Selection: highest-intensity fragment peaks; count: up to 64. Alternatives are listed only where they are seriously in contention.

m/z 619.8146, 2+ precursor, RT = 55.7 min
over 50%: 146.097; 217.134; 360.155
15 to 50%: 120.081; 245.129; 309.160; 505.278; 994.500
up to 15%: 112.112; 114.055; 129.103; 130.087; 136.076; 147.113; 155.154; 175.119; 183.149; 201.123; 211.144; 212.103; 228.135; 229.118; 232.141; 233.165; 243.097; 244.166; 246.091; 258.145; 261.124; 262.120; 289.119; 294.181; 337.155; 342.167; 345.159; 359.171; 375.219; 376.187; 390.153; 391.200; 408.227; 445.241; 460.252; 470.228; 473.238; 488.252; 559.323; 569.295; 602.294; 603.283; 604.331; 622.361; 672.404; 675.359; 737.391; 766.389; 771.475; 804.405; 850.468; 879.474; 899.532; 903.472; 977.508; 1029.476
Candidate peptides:
* [+26.0157]-AFDLFNPNFK (confidence 85%)
Calculated mass: 1237.6132 Da | Share of listed intensity explained: 57% | Cleavages seen: 7 of 9 | Source protein: Small ribosomal subunit protein mS23 (MRPS23, Q9Y3D9) | Residues the ladder does not order: A1-F2, F5-N6
Matched peaks:
217.134  a2
360.155  b3
505.278  y4
120.081  F immonium
994.500  y8
245.129  b2
212.103  int(NP)
766.389  y6
488.252  y4-NH3
879.474  y7
294.181  y2
147.113  y1
129.103  y1-H2O
359.171  int(FNP)
473.238  b4
602.294  b5-H2O
201.123  int(DL-CO)
408.227  y3
262.120  int(FN)
130.087  y1-NH3
229.118  int(DL)
445.241  a4
391.200  y3-NH3
376.187  int(FDL)

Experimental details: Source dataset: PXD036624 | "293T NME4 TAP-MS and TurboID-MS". Origin (species): Homo sapiens. Sample details: strain: HEK293T; material: cells; treatment: bait: NME4. The proteins underwent trypsin digestion. MS/MS on Q Exactive HF, fragmentation by HCD.